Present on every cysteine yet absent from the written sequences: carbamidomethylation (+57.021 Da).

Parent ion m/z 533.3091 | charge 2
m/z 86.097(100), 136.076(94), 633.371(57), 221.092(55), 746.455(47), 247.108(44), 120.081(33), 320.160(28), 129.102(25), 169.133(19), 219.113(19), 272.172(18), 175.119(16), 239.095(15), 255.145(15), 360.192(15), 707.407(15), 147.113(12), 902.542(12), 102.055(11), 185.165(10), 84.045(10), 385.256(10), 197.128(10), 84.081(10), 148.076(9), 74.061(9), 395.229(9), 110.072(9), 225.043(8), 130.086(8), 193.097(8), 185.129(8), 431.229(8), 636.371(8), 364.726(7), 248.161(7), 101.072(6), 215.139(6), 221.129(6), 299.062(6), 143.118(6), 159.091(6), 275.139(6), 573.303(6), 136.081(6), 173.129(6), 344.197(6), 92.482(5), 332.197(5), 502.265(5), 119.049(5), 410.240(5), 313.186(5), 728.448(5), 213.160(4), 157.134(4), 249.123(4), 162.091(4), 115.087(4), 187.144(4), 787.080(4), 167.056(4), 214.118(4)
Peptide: YGVLTFLPR, confident
Modifications: none
Error: +1.7 ppm
Cleavages seen: 7 of 8
Organism: Dicentrarchus labrax
Precursor neutral mass: 1064.604 Da
Stretches of unproven order: T5-F6
Peak labels: 175.119 (y1), 272.172 (y2), 385.256 (y3), 633.371 (y5), 746.455 (y6), 902.542 (y8), 221.092 (b2), 320.160 (b3), 255.145 (y2-NH3), 728.448 (y6-H2O), 364.726 (y6-H2O^2), 193.097 (a2), 185.165 (internal-VL-CO), 187.144 (internal-LT-CO), 197.128 (internal-LT-H2O), 213.160 (internal-VL), 215.139 (internal-LT), 221.129 (internal-TF-CO), 249.123 (internal-TF), 74.061 (imm T), 86.097 (imm L/I), 120.081 (imm F), 136.076 (imm Y)

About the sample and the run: The sample was obtained from Dicentrarchus labrax. Conditions of this sample: material: liver; time: 85 days of feeding. The digestion used trypsin. For these measurements the instrument was Q Exactive.